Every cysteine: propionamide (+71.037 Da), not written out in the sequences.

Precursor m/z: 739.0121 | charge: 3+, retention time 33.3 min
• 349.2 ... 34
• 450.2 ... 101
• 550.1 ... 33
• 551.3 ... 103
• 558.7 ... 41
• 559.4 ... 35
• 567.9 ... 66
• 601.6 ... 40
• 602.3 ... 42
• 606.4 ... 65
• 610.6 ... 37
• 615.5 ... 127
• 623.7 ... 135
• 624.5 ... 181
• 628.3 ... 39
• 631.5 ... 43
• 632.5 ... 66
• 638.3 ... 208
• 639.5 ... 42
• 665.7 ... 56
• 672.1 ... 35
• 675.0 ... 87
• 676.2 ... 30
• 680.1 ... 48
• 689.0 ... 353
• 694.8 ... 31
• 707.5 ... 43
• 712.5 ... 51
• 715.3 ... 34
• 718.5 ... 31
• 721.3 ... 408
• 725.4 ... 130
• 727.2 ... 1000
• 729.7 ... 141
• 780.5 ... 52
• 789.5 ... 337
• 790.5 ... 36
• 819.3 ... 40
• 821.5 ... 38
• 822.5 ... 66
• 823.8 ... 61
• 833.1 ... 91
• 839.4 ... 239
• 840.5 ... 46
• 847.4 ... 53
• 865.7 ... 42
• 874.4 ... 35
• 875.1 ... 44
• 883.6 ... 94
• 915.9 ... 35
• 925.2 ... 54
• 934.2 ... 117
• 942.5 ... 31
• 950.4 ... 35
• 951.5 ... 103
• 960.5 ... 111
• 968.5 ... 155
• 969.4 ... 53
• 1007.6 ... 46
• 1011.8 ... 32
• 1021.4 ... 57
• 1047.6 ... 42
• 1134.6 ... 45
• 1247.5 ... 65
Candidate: IAEM[+15.9949]KEEISSLENSSTTCR (secure)
Modifications: oxidation on M4
Bonds covered: 13 of 18
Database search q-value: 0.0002
Residues whose order the peaks leave open: I1-E3, M4-E6, C18-R19
Interpreted peaks:
- 349.2: y2
- 450.2: y3
- 551.3: y4
- 638.3: y5
- 725.4: y6
- 839.4: y7
- 968.5: y8
- 951.5: y16++
- 718.5: b6
- 847.4: b7
- 960.5: b8
- 1047.6: b9
- 1134.6: b10
- 567.9: b10++
- 624.5: b11++
- 689.0: b12++
- 789.5: b14++
- 833.1: b15++
- 883.6: b16++
- 934.2: b17++
- 950.4: y8-H2O
- 615.5: b11-H2O++
- 639.5: y5 13C
- 840.5: y7 13C
- 969.4: y8 13C

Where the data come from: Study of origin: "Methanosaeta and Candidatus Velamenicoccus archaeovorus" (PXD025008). Sample details: run type: fraction series; organism: Methanosaeta and Candidatus Velamenicoccus archaeovorus (enrichment culture); material: cells; medium: methanogenic medium with limonene as carbon source; extract: 10 000 S pellet (10kS cells); fraction: gel slice 02. Digestion: trypsin. Spectra were recorded on LTQ Orbitrap Velos using CID fragmentation. Fragment m/z values are accurate only to about 0.5.